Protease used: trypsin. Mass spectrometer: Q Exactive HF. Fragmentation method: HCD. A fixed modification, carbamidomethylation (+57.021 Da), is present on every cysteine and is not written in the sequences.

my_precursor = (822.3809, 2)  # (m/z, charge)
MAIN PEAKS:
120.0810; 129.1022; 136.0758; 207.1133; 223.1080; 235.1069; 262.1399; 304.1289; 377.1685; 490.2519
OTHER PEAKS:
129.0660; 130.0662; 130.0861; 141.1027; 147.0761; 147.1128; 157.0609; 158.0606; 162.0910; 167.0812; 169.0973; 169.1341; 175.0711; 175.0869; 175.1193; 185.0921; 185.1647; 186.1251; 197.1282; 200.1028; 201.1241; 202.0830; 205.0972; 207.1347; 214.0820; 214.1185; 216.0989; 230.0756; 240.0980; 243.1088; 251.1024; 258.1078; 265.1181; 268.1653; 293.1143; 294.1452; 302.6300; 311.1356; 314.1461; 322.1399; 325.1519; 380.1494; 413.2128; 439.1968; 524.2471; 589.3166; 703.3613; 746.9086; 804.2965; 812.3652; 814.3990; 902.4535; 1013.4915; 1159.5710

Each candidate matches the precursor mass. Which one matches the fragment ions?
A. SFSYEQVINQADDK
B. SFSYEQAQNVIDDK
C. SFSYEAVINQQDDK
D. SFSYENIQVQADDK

SFSYEQAQNVIDDK, option B. Matches among the b and y ions: 7 for A, 10 for B, 6 for C and 6 for D.

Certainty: very high
Marked peaks:
imm. F	120.0810
y1-H2O	129.1022
y1-NH3	130.0861
imm. Y	136.0758
y1	147.1128
int. NV-CO	186.1251
int. QA	200.1028
a2	207.1133
int. NV	214.1185
int. SY-CO	223.1080
b2	235.1069
int. EQ-H2O	240.0980
int. QN	243.1088
int. SY	251.1024
int. EQ	258.1078
y2	262.1399
int. YE-CO	265.1181
int. YE	293.1143
a3	294.1452
b3-H2O	304.1289
int. AQN	314.1461
b3	322.1399
y3	377.1685
int. AQNV	413.2128
y4	490.2519
y5	589.3166
y6	703.3613
y7-NH3	814.3990
y8	902.4535
y9-NH3	1013.4915
y10	1159.5710